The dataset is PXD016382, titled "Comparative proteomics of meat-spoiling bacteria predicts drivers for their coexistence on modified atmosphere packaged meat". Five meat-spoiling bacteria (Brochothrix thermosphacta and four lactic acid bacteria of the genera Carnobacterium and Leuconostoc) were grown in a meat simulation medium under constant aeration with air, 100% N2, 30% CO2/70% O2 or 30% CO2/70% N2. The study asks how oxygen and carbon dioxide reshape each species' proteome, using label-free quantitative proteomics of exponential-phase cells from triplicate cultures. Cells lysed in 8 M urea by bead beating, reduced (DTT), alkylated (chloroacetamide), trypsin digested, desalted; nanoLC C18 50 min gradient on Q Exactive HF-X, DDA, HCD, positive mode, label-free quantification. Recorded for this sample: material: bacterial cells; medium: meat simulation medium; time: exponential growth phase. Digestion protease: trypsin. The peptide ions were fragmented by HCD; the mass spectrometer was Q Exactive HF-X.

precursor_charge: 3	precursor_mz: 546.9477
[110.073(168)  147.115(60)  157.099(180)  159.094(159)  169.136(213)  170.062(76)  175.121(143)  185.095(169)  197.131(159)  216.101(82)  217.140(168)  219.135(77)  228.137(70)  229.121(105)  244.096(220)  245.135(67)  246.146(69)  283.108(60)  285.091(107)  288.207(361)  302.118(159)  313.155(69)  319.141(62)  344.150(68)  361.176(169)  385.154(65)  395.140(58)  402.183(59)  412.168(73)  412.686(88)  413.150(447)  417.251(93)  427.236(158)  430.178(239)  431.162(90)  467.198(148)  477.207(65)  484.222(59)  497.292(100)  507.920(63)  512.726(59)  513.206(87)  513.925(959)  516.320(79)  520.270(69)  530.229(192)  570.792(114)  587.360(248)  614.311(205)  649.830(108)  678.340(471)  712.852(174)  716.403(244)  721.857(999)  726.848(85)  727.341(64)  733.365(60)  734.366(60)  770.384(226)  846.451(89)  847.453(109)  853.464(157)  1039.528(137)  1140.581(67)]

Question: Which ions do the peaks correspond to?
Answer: 110.073 is imm(H), 157.099 is PS-CO internal, 169.136 is a_2+, 175.121 is y_1+, 185.095 is PS internal, 197.131 is b_2+, 216.101 is SGA internal, 229.121 is VE internal, 288.207 is y_2+, 313.155 is PSGA internal, 417.251 is y_3+, 427.236 is y_7++, 467.198 is EHEA internal, 513.925 is y_15+++, 516.320 is y_4+, 520.270 is y_9++, 570.792 is y_10++, 587.360 is y_5+, 614.311 is y_11++, 649.830 is y_12++, 678.340 is y_13++, 712.852 is y_14-H2O++, 716.403 is y_6+, 721.857 is y_14++, 770.384 is y_15++, 853.464 is y_7+, 1039.528 is y_9+, 1140.581 is y_10+

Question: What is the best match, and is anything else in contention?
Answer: VPSGASTGEHEAVELR [high, 99%]